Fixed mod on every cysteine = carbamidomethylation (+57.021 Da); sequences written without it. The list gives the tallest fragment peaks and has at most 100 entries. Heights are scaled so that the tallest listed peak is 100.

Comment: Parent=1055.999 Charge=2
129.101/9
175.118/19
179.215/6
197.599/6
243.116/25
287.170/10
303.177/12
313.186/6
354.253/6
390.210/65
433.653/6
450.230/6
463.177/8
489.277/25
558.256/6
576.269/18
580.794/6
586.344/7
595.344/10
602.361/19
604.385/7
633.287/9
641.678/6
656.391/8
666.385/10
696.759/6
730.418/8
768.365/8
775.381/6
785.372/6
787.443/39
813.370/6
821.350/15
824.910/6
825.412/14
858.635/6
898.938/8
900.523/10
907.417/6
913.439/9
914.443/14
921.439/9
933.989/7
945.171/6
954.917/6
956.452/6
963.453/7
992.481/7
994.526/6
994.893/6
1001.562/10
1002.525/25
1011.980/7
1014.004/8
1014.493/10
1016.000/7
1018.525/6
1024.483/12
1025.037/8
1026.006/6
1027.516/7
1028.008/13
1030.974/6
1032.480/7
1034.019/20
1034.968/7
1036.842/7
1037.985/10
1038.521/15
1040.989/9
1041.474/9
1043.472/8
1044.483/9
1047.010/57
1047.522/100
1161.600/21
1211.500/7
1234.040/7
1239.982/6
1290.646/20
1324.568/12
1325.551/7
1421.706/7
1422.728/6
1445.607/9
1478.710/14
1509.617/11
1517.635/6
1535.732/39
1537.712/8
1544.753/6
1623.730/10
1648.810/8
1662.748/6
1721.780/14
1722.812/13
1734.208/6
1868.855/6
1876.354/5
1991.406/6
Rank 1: EADFLGGMECTLGQIVSQR 99%
Modified residues: only the fixed ones | Elemental formula: C88H143N25O31S2 | Monoisotopic mass: 2109.9823 Da | Bonds covered: 15 of 18 | Observed mass: 2109.983 Da | Residues the ladder does not order: E1-F4
Peak annotations: y1 (175.12), y2 (303.18), y3 (390.21), b4 (463.18), y4 (489.28), b5-H2O (558.26), b5 (576.27), y5 (602.36), b6 (633.29), y6 (730.42), y14^2+ (768.37), y7 (787.44), b8 (821.35), y15^2+ (824.91), y8 (900.52), y9 (1001.56), y10 (1161.60), y11 (1290.65), b12 (1324.57), y12 (1421.71), y13 (1478.71), b14 (1509.62), y14 (1535.73), y15 (1648.81), b16 (1721.78)

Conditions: Ion dissociation was performed by HCD. No biological sample was used; the peptides were synthesised.